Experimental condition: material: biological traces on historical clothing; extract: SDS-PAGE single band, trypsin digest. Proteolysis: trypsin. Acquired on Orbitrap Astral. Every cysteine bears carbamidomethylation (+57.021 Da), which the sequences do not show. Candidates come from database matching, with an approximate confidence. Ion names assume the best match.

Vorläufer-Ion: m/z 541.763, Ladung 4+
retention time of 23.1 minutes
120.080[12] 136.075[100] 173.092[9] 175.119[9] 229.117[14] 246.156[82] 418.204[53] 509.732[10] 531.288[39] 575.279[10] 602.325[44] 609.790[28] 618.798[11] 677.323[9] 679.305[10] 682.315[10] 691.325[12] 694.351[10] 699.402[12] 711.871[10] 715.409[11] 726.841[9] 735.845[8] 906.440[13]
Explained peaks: [(136.075, "immonium Y"), (246.156, "y2"), (418.204, "y4"), (531.288, "y5"), (609.790, "b11-H2O++"), (229.117, "DI internal"), (691.325, "b12-H2O++"), (618.798, "b11++"), (694.351, "y6"), (575.279, "b10++"), (509.732, "b9-H2O++"), (682.315, "y12-NH3++"), (175.119, "y1"), (677.323, "y6-NH3"), (726.841, "b13-H2O++"), (735.845, "b13++")]
Proposed sequence: ENSDKPLHDISYAYLGDAR, probability 0.45; or ENSDKPIHDISYAYLGDAR, probability 0.45
Leucine and isoleucine cannot be told apart here.
Measured neutral mass: 2163.023 Da